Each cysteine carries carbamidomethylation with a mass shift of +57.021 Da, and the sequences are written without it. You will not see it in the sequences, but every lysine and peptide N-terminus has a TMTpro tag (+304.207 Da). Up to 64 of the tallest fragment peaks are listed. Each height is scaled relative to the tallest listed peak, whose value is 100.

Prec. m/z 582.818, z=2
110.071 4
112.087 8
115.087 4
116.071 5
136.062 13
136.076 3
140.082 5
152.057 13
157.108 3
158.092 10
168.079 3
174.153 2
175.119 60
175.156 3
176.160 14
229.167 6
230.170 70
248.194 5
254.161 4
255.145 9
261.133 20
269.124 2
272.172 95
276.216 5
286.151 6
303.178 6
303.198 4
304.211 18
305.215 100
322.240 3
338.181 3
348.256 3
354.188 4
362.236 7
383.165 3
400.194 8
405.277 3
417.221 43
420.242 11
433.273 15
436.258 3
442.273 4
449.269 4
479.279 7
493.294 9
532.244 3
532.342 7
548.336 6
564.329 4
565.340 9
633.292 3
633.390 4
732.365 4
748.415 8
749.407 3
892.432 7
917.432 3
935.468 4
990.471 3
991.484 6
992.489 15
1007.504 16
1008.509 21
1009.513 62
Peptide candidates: {"QVTDNQR": "almost certain"}
Formula: C41[13C]7H82N14[15N]2O17
Matched intensity: 35%
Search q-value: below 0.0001
Species: Homo sapiens
Stretches of unproven order: none
Ions assigned: 112.087 = immonium R-17 | 157.108 = y(1)-18 | 158.092 = y(1)-17 | 175.119 = y(1) | 286.151 = y(2)-17 | 303.178 = y(2) | 305.215 = tag ion | 400.194 = y(3)-17 | 405.277 = a(1) | 417.221 = y(3) | 433.273 = b(1) | 532.244 = y(4) | 532.342 = b(2) | 633.292 = y(5) | 633.390 = b(3) | 732.365 = y(6) | 748.415 = b(4)

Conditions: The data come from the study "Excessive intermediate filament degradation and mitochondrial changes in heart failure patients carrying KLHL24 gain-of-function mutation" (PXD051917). Derived from Homo sapiens. The protease here was trypsin. Measured on Orbitrap Exploris 480 (HCD).